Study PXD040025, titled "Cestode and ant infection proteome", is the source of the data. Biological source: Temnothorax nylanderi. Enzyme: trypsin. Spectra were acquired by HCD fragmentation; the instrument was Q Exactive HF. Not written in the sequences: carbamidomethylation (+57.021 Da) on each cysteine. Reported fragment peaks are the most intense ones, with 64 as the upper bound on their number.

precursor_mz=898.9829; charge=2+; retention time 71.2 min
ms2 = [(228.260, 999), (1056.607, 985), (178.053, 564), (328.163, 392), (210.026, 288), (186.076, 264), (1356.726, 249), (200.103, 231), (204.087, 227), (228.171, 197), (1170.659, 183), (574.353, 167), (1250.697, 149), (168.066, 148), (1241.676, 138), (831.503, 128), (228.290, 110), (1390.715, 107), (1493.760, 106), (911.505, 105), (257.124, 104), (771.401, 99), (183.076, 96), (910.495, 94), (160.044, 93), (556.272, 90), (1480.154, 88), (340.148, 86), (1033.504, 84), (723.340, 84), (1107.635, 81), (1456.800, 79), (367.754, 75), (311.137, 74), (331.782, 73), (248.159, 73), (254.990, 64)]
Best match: AQQLDANPQGSLTLNVK
Assignment confidence: 0.99
Modifications: none
Intensity explained: 42%
Backbone bonds with an ion: 8 of 16
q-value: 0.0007
Precursor neutral mass: 1795.951 Da
Stretches of unproven order: A1-Q2, P8-Q9, G10-L12, T13-K17
Peak identities: 183.076 -> b2-NH3, 200.103 -> b2, 228.171 -> y2-H2O, 311.137 -> b3-NH3, 328.163 -> b3, 556.272 -> b5, 574.353 -> y5, 723.340 -> b7-H2O, 831.503 -> y8, 1056.607 -> y10, 1170.659 -> y11, 1241.676 -> y12, 1356.726 -> y13